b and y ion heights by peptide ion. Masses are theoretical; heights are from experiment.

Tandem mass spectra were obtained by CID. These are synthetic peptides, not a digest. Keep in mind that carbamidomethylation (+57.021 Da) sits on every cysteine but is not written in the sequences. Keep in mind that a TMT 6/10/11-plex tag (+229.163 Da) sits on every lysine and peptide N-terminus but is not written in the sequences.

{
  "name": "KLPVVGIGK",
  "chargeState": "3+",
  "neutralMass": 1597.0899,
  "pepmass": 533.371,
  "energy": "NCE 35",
  "productMz": [294.218, 350.760, 351.739, 376.276, 399.286, 433.297, 448.820, 449.800, 498.355, 506.342, 526.865, 546.381, 583.407, 587.428, 603.403, 611.918, 700.512, 702.471, 801.540, 896.633, 898.592, 995.702, 1011.676, 1052.723],
  "rel": [15, 35, 2, 12, 10, 45, 100, 9, 66, 2, 47, 13, 32, 7, 56, 9, 6, 35, 3, 3, 17, 1, 2, 2],
  "label": ["b1++", "b2++", "y5++", "y1", "b3++", "y2", "b4++", "y7++", "b5++", "y8++", "b6++", "y3", "b7++", "b1", "y4", "b8++", "b2", "y5", "y6", "b4", "y7", "b5", "y8", "b6"]
}

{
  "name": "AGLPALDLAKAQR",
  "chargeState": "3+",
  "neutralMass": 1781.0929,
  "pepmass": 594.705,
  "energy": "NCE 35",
  "productMz": [175.119, 301.207, 358.229, 366.240, 374.215, 401.758, 458.301, 471.313, 515.814, 568.366, 572.356, 639.403, 656.401, 704.950, 712.943, 731.473, 740.469, 741.454, 752.487, 802.510, 804.498, 867.514, 915.594, 980.598, 1030.621, 1311.795],
  "rel": [2, 3, 7, 2, 3, 3, 100, 25, 4, 1, 5, 12, 28, 16, 3, 3, 10, 21, 4, 4, 33, 57, 4, 1, 3, 3],
  "label": ["y1", "b1", "b2", "y4++", "y3", "y5++", "y6++", "b3", "y7++", "b4", "y8++", "b5", "y10++", "b10++", "y11++", "y4", "b11++", "y12++", "b6", "y5", "b12++", "b7", "y6", "b8", "y7", "y10"]
}

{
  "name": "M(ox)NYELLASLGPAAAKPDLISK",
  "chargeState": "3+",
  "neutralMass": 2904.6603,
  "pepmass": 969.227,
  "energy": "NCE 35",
  "productMz": [376.276, 377.206, 463.308, 491.249, 576.392, 629.910, 654.312, 665.429, 689.476, 700.948, 736.466, 783.354, 784.992, 804.503, 813.503, 870.045, 896.439, 901.556, 913.561, 1003.063, 1005.622, 1009.523, 1051.590, 1062.164, 1080.560, 1109.103, 1126.685, 1165.645, 1167.592, 1208.217, 1222.187, 1258.813, 1265.703, 1280.676, 1329.851, 1337.697, 1400.888, 1434.750, 1471.925, 1505.787, 1568.978, 1576.824, 1625.999, 1647.861, 1739.083, 1826.115, 1897.152],
  "rel": [8, 2, 14, 2, 8, 11, 4, 10, 46, 17, 2, 13, 39, 7, 75, 16, 21, 100, 16, 46, 21, 17, 2, 13, 17, 19, 11, 8, 10, 8, 12, 14, 16, 6, 18, 17, 7, 1, 4, 2, 9, 2, 12, 2, 1, 2, 1],
  "label": ["y1", "b1", "y2", "b2", "y3", "y7++", "b3", "y8++", "y4", "y9++", "y10++", "b4", "y11++", "y5", "y12++", "y13++", "b5", "y6", "y14++", "b15++", "y16++", "b6", "b16++", "y17++", "b7", "b17++", "y18++", "b18++", "b8", "y19++", "b19++", "y7", "b20++", "b9", "y8", "b10", "y9", "b11", "y10", "b12", "y11", "b13", "y12", "b14", "y13", "y14", "y15"]
}

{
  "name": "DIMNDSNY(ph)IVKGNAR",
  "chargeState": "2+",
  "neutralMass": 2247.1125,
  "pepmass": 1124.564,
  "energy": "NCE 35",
  "productMz": [345.197, 417.220, 458.281, 589.322, 703.365, 715.871, 773.385, 774.478, 818.392, 830.406, 873.547, 895.927, 905.424, 916.457, 944.968, 952.469, 986.631, 1001.989, 1019.467, 1037.508, 1229.661, 1262.496, 1343.703, 1375.580, 1430.735, 1474.649, 1545.762, 1659.805, 1790.846, 1831.907, 1888.928, 1903.930],
  "rel": [12, 8, 9, 9, 12, 8, 3, 16, 100, 4, 11, 4, 4, 2, 5, 42, 9, 7, 9, 15, 4, 4, 3, 5, 66, 6, 6, 4, 4, 4, 1, 6],
  "label": ["b1", "y4", "b2", "b3", "b4", "y10++", "y11++", "y5", "b5", "y12++", "y6", "y13++", "b6", "b11++", "b12++", "y14++", "y7", "b13++", "b7", "b14++", "y8", "b8", "y9", "b9", "y10", "b10", "y11", "y12", "y13", "b11", "b12", "y14"]
}

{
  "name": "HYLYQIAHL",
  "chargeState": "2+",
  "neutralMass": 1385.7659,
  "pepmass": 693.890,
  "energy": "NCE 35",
  "productMz": [269.161, 340.198, 367.229, 403.724, 453.282, 467.753, 510.779, 524.295, 530.292, 559.813, 581.341, 628.343, 643.377, 744.404, 806.440, 857.488, 934.498, 1020.551, 1047.583, 1118.620],
  "rel": [18, 9, 4, 2, 5, 19, 5, 21, 4, 22, 4, 100, 9, 3, 8, 2, 15, 6, 26, 61],
  "label": ["y2", "y3", "b1", "b4++", "y4", "b5++", "y8++", "b6++", "b2", "b7++", "y5", "b8++", "b3", "y6", "b4", "y7", "b5", "y8", "b6", "b7"]
}

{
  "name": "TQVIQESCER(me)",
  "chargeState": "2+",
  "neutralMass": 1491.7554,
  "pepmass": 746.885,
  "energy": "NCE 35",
  "productMz": [318.177, 331.218, 459.276, 478.208, 558.345, 565.240, 671.429, 694.282, 799.488, 822.341, 928.530, 935.425, 1015.562, 1034.494, 1162.552, 1175.593, 1304.635],
  "rel": [4, 20, 63, 5, 81, 76, 85, 24, 61, 50, 97, 100, 25, 54, 55, 13, 52],
  "label": ["y2", "b1", "b2", "y3", "b3", "y4", "b4", "y5", "b5", "y6", "b6", "y7", "b7", "y8", "y9", "b8", "b9"]
}

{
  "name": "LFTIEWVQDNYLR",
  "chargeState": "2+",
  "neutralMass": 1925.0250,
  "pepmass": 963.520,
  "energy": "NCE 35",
  "productMz": [288.203, 343.254, 451.266, 490.323, 547.275, 565.309, 591.370, 680.336, 704.454, 792.396, 808.395, 833.497, 907.463, 1019.576, 1093.542, 1118.645, 1222.585, 1246.703, 1335.669, 1361.730, 1436.717, 1475.773, 1583.785, 1638.837, 1751.921],
  "rel": [1, 33, 4, 32, 14, 100, 45, 11, 31, 2, 31, 94, 33, 46, 75, 43, 64, 14, 29, 62, 41, 6, 53, 6, 9],
  "label": ["y2", "b1", "y3", "b2", "y8++", "y4", "b3", "y5", "b4", "y12++", "y6", "b5", "y7", "b6", "y8", "b7", "y9", "b8", "y10", "b9", "y11", "b10", "y12", "b11", "b12"]
}

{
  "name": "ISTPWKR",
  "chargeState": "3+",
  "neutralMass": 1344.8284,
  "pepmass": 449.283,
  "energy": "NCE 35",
  "productMz": [175.119, 266.692, 343.254, 359.732, 408.258, 430.286, 458.782, 502.298, 531.334, 532.377, 586.366, 814.466],
  "rel": [20, 2, 17, 4, 15, 63, 4, 22, 39, 11, 100, 2],
  "label": ["y1", "y2++", "b1", "y3++", "y4++", "b2", "y5++", "y6++", "b3", "y2", "b6++", "b5"]
}

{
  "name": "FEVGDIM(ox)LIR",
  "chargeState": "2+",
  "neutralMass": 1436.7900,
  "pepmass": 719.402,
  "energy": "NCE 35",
  "productMz": [506.281, 661.407, 662.371, 777.398, 932.523],
  "rel": [20, 60, 10, 100, 10],
  "label": ["b2", "y5", "b4", "b5", "y8"]
}